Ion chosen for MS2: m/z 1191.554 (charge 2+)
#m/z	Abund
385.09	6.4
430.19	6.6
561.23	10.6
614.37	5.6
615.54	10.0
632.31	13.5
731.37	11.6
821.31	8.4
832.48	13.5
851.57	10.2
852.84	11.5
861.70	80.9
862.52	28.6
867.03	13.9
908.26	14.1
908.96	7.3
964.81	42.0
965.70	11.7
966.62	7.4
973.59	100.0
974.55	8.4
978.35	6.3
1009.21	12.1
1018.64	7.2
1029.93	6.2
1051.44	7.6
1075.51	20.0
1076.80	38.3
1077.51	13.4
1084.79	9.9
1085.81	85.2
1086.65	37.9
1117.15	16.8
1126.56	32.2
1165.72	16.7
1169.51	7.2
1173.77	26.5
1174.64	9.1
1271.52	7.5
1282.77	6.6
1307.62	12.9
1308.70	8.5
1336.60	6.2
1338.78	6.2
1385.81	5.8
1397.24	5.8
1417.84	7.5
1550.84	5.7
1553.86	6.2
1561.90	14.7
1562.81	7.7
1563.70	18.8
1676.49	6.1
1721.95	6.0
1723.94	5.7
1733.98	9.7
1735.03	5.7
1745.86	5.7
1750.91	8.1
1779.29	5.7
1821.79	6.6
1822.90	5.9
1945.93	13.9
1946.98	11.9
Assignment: YDSAPATDGSGTALGWTVAWKNN [99%]
Modifications: none
Monoisotopic mass: 2381.0924 Da
Matched intensity: 32%
Protein match: Streptavidin (P22629)
Position in protein: 84-106
Taxon: Streptomyces avidinii
Termini: one end was not made by the enzyme
Assigned peaks:
973.59	y19 2+
1075.51	y9
1561.90	y15
1945.93	y19
632.31	y5
832.48	y7
1307.62	b14
1009.21	y20 2+
1946.98	y19 isotope
731.37	y6
561.23	y4
1308.70	b14 isotope
821.31	b8
1750.91	b18
1562.81	y15 isotope
1417.84	y13
1018.64	y8
1821.79	b19
1336.60	a15
1822.90	b19 isotope
1550.84	b16
614.37	y5-H2O

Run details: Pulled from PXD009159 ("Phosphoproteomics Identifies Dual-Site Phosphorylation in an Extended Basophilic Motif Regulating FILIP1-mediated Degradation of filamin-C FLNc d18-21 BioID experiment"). The biological material was derived from Mus musculus. Sample details: strain: C2; material: myotubes; treatment: electrical pulse stimulation 4 h; time: differentiation day 4; extract: streptavidin pull-down of biotinylated proteins; mixed conditions: BirA* control, BirA*-FLNc d18-21 with biotin, BirA*-FLNc d18-21 without biotin. Proteolysis: trypsin. Analysis was carried out on LTQ Orbitrap Elite. Expect fragment mass errors of up to 0.5 m/z.